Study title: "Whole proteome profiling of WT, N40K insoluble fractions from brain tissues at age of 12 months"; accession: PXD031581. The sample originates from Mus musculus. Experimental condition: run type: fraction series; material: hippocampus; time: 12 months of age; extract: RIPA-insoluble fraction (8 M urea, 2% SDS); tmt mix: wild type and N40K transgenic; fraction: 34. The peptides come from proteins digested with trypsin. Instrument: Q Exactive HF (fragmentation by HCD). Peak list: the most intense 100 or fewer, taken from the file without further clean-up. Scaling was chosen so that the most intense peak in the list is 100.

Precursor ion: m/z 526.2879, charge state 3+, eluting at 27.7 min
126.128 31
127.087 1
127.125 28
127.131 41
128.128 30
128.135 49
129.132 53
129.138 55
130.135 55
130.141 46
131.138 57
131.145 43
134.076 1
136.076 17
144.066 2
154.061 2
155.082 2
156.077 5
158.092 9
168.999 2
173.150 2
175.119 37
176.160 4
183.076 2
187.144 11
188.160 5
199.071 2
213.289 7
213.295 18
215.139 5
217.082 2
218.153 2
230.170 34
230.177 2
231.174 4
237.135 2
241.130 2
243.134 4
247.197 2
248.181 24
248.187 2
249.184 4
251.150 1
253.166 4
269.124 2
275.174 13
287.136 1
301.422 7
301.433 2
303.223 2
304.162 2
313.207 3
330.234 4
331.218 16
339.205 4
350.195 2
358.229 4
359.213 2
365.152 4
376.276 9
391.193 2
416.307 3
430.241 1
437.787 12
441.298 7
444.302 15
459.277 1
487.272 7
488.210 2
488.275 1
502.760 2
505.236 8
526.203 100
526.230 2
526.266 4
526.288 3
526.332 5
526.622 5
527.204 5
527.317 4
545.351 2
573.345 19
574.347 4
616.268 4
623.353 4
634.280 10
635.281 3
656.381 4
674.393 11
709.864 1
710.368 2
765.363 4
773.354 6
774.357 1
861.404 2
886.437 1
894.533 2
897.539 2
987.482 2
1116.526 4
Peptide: (+229.16)-TIETLRENSER (prob. 0.99)
Modified residues: a TMT 6/10/11-plex tag on the N-terminus; Formula: C62[13C]4H114N19[15N]O24; Error: -0.0 ppm; Matched intensity: 66%; Species: Mus musculus; Neutral mass: 1575.842 Da; Order taken from the database: L5-R6
Peaks accounted for:
  126.128 reporter ion
  127.125 reporter ion
  127.131 reporter ion
  128.128 reporter ion
  128.135 reporter ion
  129.132 reporter ion
  129.138 reporter ion
  130.135 reporter ion
  130.141 reporter ion
  131.138 reporter ion
  131.145 reporter ion
  158.092 y1-17
  175.119 y1
  230.170 cleaved tag
  231.174 cleaved tag isotope
  287.136 y2-17
  303.223 a1
  304.162 y2
  331.218 b1
  391.193 y3
  416.307 a2
  444.302 b2
  488.210 y4-17
  502.760 y8^2+
  505.236 y4
  526.288 p^3+
  545.351 a3
  573.345 b3
  574.347 b3 isotope
  616.268 y5-18
  634.280 y5
  635.281 y5 isotope
  656.381 b4-18
  674.393 b4
  773.354 y6-17
  774.357 y6-17 isotope
  886.437 y7-17
  987.482 y8-17
  1116.526 y9-17